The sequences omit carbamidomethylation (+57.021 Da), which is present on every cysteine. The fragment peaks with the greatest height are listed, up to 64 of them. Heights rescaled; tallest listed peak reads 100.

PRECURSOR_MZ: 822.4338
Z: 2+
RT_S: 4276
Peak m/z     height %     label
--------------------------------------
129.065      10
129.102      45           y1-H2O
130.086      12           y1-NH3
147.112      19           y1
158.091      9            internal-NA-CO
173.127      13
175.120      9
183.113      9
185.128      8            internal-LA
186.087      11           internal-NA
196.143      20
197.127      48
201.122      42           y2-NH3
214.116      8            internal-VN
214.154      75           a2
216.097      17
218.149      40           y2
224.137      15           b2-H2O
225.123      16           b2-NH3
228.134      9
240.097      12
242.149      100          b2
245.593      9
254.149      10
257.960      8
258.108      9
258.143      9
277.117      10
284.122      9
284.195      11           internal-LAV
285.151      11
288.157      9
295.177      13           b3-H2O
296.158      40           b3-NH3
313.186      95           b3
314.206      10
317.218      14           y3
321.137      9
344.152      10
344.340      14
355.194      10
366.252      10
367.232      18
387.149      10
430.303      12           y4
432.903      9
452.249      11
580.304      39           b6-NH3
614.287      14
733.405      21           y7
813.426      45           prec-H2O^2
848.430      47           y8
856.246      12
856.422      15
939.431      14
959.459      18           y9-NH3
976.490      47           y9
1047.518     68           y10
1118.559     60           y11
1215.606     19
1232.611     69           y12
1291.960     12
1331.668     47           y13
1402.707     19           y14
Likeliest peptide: QLAVNAAQDSTDLVAK [very strong, 99%]
Elemental formula: C69H118N20O26 | Monoisotopic mass: 1642.8526 Da | Share of listed intensity explained: 71% | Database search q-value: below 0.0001 | Precursor neutral mass: 1642.853 Da | Residues the ladder does not order: Q1-L2, S10-D12

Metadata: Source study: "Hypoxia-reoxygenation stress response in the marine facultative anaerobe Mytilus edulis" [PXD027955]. Sample from Mytilus edulis. The sample: material: digestive gland mitochondria; extract: phosphoprotein enrichment; treatment: hypoxia-reoxygenation (10 min anoxia, 15 min reoxygenation). Peptides were generated by digestion with trypsin. Measured on Q Exactive.